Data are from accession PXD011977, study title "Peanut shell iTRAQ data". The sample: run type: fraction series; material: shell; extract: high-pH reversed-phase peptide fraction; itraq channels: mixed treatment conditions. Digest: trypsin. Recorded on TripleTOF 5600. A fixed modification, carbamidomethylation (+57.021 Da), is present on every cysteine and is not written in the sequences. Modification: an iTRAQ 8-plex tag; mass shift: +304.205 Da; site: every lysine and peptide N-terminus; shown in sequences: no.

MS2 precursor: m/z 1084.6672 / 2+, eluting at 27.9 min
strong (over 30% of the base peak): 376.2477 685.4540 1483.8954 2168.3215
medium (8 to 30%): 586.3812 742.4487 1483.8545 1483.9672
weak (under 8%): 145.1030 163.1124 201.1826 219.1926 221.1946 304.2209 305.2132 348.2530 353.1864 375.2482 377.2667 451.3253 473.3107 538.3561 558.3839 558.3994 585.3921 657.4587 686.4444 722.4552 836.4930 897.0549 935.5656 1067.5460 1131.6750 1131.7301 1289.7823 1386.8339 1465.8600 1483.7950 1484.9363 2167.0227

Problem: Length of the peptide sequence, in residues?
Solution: A total of 16 residues.

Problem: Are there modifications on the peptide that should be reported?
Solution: None.

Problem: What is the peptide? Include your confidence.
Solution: APLVPPGTPVVNALSK - 99%

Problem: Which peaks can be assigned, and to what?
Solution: y1 (451.33), y2 (538.36), y6 (935.57), y8 (1131.73), y10 (1289.78), y11 (1386.83), y12 (1483.90), y12^2 (742.45), y15^2 (897.05), b1 (376.25), b2 (473.31), b3 (586.38), b4 (685.45), y12-H2O (1465.86), a1 (348.25), a3 (558.40), PPGT internal (353.19), cleaved tag (305.21)

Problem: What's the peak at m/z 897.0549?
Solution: m/z 897.0549: y15^2, the last 15 residues (PLVPPGTPVVNALSK), charge 2+.

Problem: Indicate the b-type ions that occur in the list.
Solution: b1, b2, b3 and b4.

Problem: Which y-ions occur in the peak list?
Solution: y1, y2, y6, y8, y10, y11, y12 and y15.